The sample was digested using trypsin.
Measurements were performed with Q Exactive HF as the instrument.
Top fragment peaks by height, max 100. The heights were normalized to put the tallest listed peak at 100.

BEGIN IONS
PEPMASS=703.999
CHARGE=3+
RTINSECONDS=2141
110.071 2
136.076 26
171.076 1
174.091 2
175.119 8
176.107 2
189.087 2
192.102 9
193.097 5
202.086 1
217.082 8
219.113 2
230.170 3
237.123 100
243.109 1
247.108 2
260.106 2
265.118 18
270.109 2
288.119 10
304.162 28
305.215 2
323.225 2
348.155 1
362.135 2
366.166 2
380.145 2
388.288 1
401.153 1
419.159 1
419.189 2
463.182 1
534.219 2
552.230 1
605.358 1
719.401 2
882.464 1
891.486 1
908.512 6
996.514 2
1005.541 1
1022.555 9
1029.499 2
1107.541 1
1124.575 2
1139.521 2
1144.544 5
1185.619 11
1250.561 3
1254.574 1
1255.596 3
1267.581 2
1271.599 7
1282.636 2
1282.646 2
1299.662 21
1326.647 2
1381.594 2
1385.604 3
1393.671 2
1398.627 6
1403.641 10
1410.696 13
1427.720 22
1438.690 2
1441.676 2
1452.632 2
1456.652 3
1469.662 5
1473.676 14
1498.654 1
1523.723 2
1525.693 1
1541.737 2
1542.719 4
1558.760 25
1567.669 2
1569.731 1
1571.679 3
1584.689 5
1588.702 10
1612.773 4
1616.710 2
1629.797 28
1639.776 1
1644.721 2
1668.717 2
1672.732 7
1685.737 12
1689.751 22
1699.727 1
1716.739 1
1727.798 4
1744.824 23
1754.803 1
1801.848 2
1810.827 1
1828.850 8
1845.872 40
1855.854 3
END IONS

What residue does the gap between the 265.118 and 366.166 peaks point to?
Taking the difference yields 101.048, in agreement with threonine (T), residue mass 101.048.

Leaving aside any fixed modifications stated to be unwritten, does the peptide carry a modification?
Yes, report a TMTpro tag on K12.

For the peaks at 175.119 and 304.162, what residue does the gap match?
Gap of 129.043 observed, consistent with residue mass 129.043 for glutamate (E).

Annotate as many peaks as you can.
{"237.123": "a2", "1845.872": "y13", "304.162": "y2", "1629.797": "y11", "136.076": "immonium Y", "1558.760": "y10", "1744.824": "y12", "1427.720": "y9", "1299.662": "y8", "265.118": "b2", "1410.696": "y9-NH3", "1185.619": "y7", "288.119": "int. TDA", "1022.555": "y6", "217.082": "int. TD", "1828.850": "y13-NH3", "175.119": "y1", "908.512": "y5", "1612.773": "y11-NH3", "1727.798": "y12-NH3", "1541.737": "y10-NH3", "1282.636": "y8-NH3", "270.109": "int. TDA-H2O", "534.219": "b5-H2O", "419.189": "y3", "366.166": "b3", "305.215": "whole tag", "380.145": "int. YTD", "362.135": "int. YTD-H2O", "719.401": "int. NGK[+304.2071]D", "260.106": "int. MQ", "189.087": "int. TD-CO", "247.108": "b2-H2O", "605.358": "int. GK[+304.2071]D", "552.230": "b5", "463.182": "b4-H2O", "419.159": "int. TDAM", "348.155": "b3-H2O", "891.486": "y5-NH3", "243.109": "int. QN"}

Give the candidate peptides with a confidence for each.
TYTDAMQNYNGK[+304.2071]DER (99%)

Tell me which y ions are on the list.
y1, y2, y3, y5, y6, y7, y8, y9, y10, y11, y12 and y13.

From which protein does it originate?
Tetraspanin (Tspan7, A0A9K3Y7X8), residues 123 to 137.

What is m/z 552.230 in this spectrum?
Peak m/z 552.230 -> b5: the first 5 residues (TYTDA), charge 1+.